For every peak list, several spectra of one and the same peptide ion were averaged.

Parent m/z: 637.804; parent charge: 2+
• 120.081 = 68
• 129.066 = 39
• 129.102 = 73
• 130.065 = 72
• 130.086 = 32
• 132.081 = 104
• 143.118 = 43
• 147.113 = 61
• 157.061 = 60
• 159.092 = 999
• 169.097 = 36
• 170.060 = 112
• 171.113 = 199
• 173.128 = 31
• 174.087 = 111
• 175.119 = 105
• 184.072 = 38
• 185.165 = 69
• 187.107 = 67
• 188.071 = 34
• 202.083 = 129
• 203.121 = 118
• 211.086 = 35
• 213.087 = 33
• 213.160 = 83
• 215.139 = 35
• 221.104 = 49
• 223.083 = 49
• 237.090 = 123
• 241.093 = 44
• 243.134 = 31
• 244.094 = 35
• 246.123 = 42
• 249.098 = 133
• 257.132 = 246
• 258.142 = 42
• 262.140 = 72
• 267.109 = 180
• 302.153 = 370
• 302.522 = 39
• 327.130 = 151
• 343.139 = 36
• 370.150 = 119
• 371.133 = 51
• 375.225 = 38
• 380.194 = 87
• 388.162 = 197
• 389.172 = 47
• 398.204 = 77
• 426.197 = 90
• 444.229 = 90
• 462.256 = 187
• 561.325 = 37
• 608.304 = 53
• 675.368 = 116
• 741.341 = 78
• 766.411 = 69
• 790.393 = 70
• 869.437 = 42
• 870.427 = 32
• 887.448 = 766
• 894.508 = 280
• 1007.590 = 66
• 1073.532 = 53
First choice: NSWPDNVSLDK - very high
Modifications: none | Calculated monoisotopic mass: 1273.5939 Da | Bond coverage: 9 of 10 | Protein match: Catalase-peroxidase (katG, P13029) | Residues: 131-141 | Order not fixed by the main ion series: N1-S2
Peak labels: 159.09: Imm-W; 887.45: y(8); 388.16: b(3); 462.26: y(4); 327.13: internal PDN; 202.08: b(2); 370.15: b(3)-H2O; 675.37: y(6); 174.09: a(2); 426.20: internal PDNV; 444.23: y(8)++; 129.10: y(1)-H2O; 262.14: y(2); 790.39: y(7); 187.11: internal VS; 147.11: y(1); 1073.53: y(9); 371.13: b(3)-NH3; 869.44: y(8)-H2O; 375.23: y(3); 184.07: b(2)-H2O; 561.33: y(5); 169.10: internal VS-H2O; 213.09: internal PD; 130.09: y(1)-NH3; 870.43: y(8)-NH3

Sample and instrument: The biological material was derived from Escherichia coli. Fragmentation by HCD.